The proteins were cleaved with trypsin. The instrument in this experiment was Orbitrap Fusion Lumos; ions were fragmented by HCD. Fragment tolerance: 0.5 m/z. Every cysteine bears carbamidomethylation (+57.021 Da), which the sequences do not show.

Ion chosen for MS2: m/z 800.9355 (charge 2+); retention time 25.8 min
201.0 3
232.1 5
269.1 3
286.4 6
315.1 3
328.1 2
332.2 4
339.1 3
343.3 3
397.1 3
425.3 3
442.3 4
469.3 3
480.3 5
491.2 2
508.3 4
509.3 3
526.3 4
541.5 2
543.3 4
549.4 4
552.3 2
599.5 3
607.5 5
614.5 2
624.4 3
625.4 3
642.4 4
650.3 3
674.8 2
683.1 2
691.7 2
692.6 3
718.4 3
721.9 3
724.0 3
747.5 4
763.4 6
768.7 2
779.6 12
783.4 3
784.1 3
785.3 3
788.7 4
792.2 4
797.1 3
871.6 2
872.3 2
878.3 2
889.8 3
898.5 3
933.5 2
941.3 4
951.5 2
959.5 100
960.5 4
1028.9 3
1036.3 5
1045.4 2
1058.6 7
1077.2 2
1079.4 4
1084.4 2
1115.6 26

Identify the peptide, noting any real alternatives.
TVNK[Carbamyl]GVPVLTTTDGR
Confidence: 90%

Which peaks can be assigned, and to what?
232.1 (y2) | 650.3 (y6) | 763.4 (y7) | 959.5 (y9) | 1058.6 (y10) | 1115.6 (y11) | 315.1 (b3) | 543.3 (b5) | 642.4 (b6) | 951.5 (b9) | 469.3 (b4-NH3) | 526.3 (b5-NH3) | 624.4 (b6-H2O) | 625.4 (b6-NH3) | 933.5 (b9-H2O) | 960.5 (y9 iso1)